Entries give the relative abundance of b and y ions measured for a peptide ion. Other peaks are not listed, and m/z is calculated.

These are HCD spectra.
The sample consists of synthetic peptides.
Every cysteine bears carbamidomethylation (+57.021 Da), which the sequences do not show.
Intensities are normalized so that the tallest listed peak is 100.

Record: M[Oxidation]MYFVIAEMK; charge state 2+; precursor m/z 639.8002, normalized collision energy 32
(147.113 25%) [y(1)]
(278.153 48%) [y(2)]
(279.083 71%) [b(2)]
(407.196 17%) [y(3)]
(442.146 76%) [b(3)]
(478.233 54%) [y(4)]
(589.215 9%) [b(4)]
(591.317 60%) [y(5)]
(690.385 54%) [y(6)]
(837.454 100%) [y(7)]
(1000.517 84%) [y(8)]
(1131.558 11%) [y(9)]

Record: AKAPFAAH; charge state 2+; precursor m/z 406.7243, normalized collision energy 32
(156.077 100%) [y(1)]
(200.139 53%) [b(2)]
(227.114 52%) [y(2)]
(271.176 29%) [b(3)]
(271.640 20%) [y(5)++]
(298.151 43%) [y(3)]
(371.206 3%) [y(7)++]
(445.219 21%) [y(4)]
(515.298 1%) [b(5)]
(542.272 74%) [y(5)]
(586.335 1%) [b(6)]
(613.309 44%) [y(6)]

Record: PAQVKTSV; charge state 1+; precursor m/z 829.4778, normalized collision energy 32
(169.097 5%) [b(2)]
(297.156 100%) [b(3)]
(306.166 2%) [y(3)]
(396.224 48%) [b(4)]
(434.261 28%) [y(4)]
(524.319 20%) [b(5)]
(533.329 10%) [y(5)]
(625.367 18%) [b(6)]
(661.388 3%) [y(6)]
(712.399 11%) [b(7)]
(732.425 2%) [y(7)]

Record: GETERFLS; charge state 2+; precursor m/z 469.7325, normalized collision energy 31
(106.050 22%) [y(1)]
(187.071 32%) [b(2)]
(219.134 6%) [y(2)]
(522.303 11%) [y(4)]
(573.263 20%) [b(5)]
(651.346 24%) [y(5)]
(720.331 28%) [b(6)]
(752.394 100%) [y(6)]
(833.415 12%) [b(7)]

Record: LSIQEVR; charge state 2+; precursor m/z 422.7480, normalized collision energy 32
(175.119 96%) [y(1)]
(201.123 15%) [b(2)]
(274.187 29%) [y(2)]
(403.230 28%) [y(3)]
(531.289 72%) [y(4)]
(644.373 46%) [y(5)]
(731.405 100%) [y(6)]

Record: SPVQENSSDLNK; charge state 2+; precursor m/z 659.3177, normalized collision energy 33
(147.113 39%) [y(1)]
(185.092 100%) [b(2)]
(261.156 57%) [y(2)]
(284.160 55%) [b(3)]
(374.240 38%) [y(3)]
(412.219 28%) [b(4)]
(489.267 14%) [y(4)]
(517.741 5%) [y(9)++]
(541.262 18%) [b(5)]
(576.299 18%) [y(5)]
(615.802 42%) [y(11)++]
(655.305 10%) [b(6)]
(663.331 27%) [y(6)]
(742.337 8%) [b(7)]
(777.374 42%) [y(7)]
(906.416 69%) [y(8)]
(944.396 29%) [b(9)]
(1034.475 57%) [y(9)]
(1057.480 5%) [b(10)]
(1133.543 39%) [y(10)]